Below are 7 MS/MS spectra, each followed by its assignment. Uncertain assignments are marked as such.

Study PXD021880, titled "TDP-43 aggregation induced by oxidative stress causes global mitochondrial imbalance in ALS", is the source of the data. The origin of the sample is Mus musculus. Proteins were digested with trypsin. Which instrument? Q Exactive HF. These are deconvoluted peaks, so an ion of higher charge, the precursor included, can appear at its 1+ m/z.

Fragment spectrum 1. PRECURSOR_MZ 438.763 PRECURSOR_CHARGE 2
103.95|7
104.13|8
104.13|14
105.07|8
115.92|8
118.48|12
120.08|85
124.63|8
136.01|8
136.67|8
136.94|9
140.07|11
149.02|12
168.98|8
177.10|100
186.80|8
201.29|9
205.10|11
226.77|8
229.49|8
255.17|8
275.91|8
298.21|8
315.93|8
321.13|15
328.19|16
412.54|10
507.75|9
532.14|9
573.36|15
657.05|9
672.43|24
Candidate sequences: unassigned
Observed mass: 875.511 Da

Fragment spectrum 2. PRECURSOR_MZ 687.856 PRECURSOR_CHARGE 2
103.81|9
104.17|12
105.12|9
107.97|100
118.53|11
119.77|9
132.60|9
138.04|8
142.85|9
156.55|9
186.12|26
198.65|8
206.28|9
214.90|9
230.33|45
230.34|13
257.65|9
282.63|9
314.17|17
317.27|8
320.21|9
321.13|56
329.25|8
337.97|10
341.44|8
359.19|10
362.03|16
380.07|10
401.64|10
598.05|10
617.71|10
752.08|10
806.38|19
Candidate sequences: not identified
Observed mass: 1373.697 Da

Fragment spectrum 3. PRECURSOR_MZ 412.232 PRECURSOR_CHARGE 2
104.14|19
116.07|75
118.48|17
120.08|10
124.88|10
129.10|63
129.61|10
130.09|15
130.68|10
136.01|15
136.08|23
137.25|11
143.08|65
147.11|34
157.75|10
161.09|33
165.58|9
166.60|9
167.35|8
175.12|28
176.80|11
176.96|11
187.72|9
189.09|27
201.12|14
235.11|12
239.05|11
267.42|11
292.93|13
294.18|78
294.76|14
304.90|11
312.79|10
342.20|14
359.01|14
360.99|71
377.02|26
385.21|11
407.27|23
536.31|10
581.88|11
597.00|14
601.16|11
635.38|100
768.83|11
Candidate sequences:
1) STVEIFK - 90%
Matched intensity: 40%
Observed mass: 822.449 Da
Marked peaks:
Imm-F: 120.08
y1-H2O: 129.10
y1-NH3: 130.09
y1: 147.11
a2: 161.09
b2: 189.09
y2: 294.18
int. VEI: 342.20
y3: 407.27
y4: 536.31
y5: 635.38

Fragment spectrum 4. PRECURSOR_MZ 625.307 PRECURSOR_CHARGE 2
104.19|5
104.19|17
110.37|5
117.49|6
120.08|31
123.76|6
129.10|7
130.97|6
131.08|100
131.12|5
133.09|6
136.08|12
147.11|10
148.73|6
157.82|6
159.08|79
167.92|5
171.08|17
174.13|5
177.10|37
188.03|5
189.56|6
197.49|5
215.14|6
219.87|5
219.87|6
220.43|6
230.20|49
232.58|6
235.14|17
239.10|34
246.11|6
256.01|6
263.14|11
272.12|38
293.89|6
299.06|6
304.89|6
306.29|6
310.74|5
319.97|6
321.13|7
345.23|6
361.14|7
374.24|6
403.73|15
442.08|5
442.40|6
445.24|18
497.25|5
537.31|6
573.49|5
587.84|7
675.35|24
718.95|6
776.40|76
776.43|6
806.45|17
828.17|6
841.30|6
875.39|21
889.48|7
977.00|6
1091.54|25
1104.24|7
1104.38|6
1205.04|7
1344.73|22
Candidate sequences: no peptide assigned
Observed mass: 1248.599 Da

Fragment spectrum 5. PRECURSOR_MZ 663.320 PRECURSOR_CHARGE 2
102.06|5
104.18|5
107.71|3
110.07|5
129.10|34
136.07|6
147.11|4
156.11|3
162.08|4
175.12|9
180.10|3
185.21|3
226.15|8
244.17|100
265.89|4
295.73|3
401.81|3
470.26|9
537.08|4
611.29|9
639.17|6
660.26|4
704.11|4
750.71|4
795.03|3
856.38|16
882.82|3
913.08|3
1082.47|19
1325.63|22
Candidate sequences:
1) EREPGSAEPEPK - 80%
Observed mass: 1324.625 Da
Marked peaks:
a1: 102.06
y1-H2O: 129.10
y1: 147.11
y2-H2O: 226.15
y2: 244.17
y4: 470.26
b8: 856.38
b10: 1082.47
p: 1325.63

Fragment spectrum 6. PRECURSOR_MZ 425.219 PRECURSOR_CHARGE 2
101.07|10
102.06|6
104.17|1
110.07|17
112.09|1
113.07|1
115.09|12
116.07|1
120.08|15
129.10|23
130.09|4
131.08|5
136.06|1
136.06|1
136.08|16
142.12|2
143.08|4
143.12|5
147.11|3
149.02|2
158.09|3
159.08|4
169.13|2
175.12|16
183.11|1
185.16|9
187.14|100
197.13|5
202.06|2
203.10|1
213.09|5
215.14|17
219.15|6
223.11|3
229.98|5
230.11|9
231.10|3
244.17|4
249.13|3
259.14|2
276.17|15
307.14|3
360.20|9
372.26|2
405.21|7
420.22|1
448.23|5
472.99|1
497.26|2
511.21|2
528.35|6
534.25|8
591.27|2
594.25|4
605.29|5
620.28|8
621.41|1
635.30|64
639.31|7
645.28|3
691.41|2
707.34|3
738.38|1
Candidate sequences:
1) TLTEETR - 85%
Matched intensity: 51%
Protein's organism: Mus musculus
Observed mass: 848.423 Da
Marked peaks:
Imm-E: 102.06
Imm-R-NH3: 112.09
y1-NH3: 158.09
y1: 175.12
a2: 187.14
b2-H2O: 197.13
int. TE-CO: 203.10
int. TE-H2O: 213.09
b2: 215.14
int. TE: 231.10
y2-NH3: 259.14
y2: 276.17
y3: 405.21
y4: 534.25
y5: 635.30

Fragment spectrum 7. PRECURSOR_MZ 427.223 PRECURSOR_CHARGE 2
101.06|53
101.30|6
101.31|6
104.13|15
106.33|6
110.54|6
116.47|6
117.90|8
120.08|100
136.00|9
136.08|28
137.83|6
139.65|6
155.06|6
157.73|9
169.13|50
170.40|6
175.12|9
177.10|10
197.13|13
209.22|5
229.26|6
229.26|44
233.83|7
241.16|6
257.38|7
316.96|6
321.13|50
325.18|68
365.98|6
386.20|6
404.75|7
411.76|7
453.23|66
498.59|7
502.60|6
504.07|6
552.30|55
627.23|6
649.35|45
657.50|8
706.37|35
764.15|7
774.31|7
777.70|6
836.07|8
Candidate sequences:
1) FGPVFMR - 90%
Matched intensity: 53%
Protein's organism: Mus musculus
Observed mass: 852.431 Da
Marked peaks:
Imm-F: 120.08
int. PV-CO: 169.13
y1: 175.12
a2: 177.10
int. PV: 197.13
y5^2: 325.18
y3: 453.23
y4: 552.30
y5: 649.35
y6: 706.37